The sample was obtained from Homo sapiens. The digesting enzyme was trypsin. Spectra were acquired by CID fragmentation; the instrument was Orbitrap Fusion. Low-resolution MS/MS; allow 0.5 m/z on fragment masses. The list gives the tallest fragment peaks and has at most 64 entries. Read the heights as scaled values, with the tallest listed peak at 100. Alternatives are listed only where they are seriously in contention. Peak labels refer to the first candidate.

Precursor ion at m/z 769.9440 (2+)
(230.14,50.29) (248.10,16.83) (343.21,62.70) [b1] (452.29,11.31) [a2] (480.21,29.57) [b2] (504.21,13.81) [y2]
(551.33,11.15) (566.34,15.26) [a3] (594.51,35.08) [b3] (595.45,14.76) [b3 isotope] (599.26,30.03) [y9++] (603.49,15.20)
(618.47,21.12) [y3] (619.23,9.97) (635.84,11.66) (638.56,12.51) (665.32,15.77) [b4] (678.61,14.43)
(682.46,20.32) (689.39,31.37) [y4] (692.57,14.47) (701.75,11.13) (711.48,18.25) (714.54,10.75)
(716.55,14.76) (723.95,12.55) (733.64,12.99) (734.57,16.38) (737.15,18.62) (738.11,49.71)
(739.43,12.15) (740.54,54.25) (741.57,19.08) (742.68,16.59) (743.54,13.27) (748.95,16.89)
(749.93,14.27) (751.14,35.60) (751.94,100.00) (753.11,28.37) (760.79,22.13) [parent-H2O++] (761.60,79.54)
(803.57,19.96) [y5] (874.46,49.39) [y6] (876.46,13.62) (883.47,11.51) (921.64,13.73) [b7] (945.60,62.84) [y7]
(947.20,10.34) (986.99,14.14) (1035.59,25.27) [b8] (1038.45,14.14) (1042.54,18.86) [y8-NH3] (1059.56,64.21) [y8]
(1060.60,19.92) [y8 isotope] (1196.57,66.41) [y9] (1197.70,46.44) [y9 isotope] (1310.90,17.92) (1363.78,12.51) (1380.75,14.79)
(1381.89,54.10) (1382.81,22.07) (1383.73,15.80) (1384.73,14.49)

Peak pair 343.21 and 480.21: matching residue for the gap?
It works out to 137.00, which fits histidine (H) (residue mass 137.06).

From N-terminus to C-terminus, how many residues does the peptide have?
Its length is 10 residues.

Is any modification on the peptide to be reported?
Yes, it bears a TMT 6/10/11-plex tag on the N-terminus and a TMT 6/10/11-plex tag on K10.

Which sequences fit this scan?
* (tmt)-LHNAANANQK(tmt) (99%)

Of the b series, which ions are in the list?
b1, b2, b3, b4, b7 and b8.

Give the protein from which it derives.
CCR4-NOT transcription complex subunit 3 (CNOT3, O75175), residues 32 to 41.

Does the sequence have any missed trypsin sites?
No, none.

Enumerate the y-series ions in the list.
y2, y3, y4, y5, y6, y7, y8 and y9.